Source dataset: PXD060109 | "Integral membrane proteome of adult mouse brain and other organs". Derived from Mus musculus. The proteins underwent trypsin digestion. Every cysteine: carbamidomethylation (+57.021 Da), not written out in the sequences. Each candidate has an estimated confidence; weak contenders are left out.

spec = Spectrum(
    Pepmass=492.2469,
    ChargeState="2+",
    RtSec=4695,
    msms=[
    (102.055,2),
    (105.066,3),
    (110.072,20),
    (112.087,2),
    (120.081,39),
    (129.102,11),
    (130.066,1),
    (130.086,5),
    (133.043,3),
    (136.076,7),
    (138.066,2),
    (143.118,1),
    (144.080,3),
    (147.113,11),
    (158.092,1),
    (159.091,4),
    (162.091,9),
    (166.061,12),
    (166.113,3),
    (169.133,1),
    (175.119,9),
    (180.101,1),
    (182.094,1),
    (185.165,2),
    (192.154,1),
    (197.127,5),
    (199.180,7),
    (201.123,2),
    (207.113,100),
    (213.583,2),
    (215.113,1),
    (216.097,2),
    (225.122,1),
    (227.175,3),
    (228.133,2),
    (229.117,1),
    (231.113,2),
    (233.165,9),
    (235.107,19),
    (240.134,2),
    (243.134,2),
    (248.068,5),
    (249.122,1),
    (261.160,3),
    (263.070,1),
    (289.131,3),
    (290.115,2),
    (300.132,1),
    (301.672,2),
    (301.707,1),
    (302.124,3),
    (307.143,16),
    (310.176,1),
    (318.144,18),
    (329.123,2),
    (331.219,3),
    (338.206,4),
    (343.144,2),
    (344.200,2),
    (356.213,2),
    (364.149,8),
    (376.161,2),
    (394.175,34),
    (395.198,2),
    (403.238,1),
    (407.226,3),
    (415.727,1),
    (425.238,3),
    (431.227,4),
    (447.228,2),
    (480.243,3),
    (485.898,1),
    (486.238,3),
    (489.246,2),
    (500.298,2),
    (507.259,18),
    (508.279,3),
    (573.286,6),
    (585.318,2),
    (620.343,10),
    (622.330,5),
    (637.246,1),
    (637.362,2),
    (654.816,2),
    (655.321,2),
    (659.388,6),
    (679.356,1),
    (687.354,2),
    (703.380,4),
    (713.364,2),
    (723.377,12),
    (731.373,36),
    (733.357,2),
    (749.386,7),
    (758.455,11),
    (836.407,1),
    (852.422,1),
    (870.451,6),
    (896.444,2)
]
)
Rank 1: SFT(fo)LISCK (90%)
Chemical formula: C43H70N10O14S | Explained intensity: 58% | Bond coverage: 6 of 7 | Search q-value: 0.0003 | Taxon: Mus musculus | Measured neutral mass: 982.479 Da | Order not shown by the fragments: S1-F2
Peaks accounted for:
120.081: imm F
129.102: y1-18
130.086: y1-17
133.043: imm C(cam)
147.113: y1
199.180: int(LI-28)
201.123: int(IS)
207.113: a2
225.122: int(T(fo)L-18)
227.175: int(LI)
235.107: b2
243.134: int(T(fo)L)
248.068: int(SC)
289.131: y2-18
290.115: y2-17
301.672: y5-18^2+
307.143: y2
364.149: b3
376.161: y3-18
394.175: y3
489.246: y4-18
507.259: y4
620.343: y5
731.373: y6-18
749.386: y6